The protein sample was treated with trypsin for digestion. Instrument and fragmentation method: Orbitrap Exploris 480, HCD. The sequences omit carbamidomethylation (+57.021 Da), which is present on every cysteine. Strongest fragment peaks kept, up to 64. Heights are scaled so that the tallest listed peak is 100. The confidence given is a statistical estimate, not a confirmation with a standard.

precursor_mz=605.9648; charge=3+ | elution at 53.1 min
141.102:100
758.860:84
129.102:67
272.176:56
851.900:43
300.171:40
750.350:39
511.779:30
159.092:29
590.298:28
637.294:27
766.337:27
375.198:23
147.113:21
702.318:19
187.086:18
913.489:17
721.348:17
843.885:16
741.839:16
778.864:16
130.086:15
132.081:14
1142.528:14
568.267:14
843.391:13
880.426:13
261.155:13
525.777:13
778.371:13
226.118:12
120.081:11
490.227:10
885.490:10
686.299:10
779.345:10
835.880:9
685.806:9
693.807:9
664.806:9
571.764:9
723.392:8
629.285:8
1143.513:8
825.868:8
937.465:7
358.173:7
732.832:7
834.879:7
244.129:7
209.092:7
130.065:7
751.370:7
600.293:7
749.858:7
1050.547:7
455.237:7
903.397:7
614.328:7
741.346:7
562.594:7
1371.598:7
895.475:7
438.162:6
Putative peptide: LWLERNTHEFDNNK
Match confidence: 99%
Competing matches: none in contention
PTMs: none; Molecular formula: C80H118N24O25; Calculated monoisotopic mass: 1814.8700 Da; Precursor error: +1.4 ppm; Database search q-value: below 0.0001; Precursor neutral mass: 1814.873 Da
Fragment ions: 758.86: y12(2+) | 129.10: y1-H2O | 272.18: a2 | 851.90: y13(2+) | 300.17: b2 | 750.35: y12-NH3(2+) | 159.09: Imm-W | 590.30: b9(2+) | 637.29: y5 | 766.34: y6 | 375.20: y3 | 147.11: y1 | 702.32: y11(2+) | 913.49: b7 | 721.35: b11(2+) | 843.89: y13-NH3(2+) 13C | 130.09: y1-NH3 | 568.27: y13(3+) | 843.39: y13-NH3(2+) | 261.16: y2 | 525.78: b8(2+) | 778.37: b12(2+) | 120.08: Imm-F | 490.23: y4 | 885.49: a7 | 693.81: y11-NH3(2+) | 629.29: y10-NH3(2+) | 358.17: y3-NH3 | 244.13: y2-NH3 | 600.29: precursor-NH3(3+) | 749.86: y12-H2O(2+) | 1050.55: b8 | 903.40: y7 | 895.48: b7-H2O